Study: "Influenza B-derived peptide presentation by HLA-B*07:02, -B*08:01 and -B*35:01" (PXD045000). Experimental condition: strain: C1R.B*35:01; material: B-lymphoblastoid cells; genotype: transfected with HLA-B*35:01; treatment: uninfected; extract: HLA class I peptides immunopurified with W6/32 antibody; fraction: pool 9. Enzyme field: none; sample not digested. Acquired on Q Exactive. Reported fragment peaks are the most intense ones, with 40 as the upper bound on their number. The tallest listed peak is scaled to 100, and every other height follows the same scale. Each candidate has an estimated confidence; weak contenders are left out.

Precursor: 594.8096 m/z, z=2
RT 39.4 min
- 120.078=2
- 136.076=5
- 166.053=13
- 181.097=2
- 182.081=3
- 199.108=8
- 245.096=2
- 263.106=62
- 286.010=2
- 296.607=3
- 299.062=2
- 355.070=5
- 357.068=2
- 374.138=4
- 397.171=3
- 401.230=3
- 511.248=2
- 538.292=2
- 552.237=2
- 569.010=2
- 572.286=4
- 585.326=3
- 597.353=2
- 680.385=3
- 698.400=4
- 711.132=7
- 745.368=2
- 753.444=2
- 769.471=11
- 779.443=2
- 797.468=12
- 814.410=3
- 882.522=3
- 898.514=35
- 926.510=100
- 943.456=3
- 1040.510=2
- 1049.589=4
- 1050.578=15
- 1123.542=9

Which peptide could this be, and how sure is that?
FPRPVTVEPM[Oxidation]
Match confidence: 99%
Close rivals: nothing close

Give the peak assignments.
y1	166.05
y2-CH4SO	199.11
y2	263.11
y3-H2O	374.14
b3	401.23
b5	597.35
b6-H2O	680.39
b6	698.40
a7	769.47
b7	797.47
a8	898.51
b8	926.51
Likely interfering peptide: M[Oxidation]PEEIARYY (2+, m/z 594.28): y1 182.08, b2 245.10, y4 572.29, y6 814.41, y7 943.46, y8 1040.51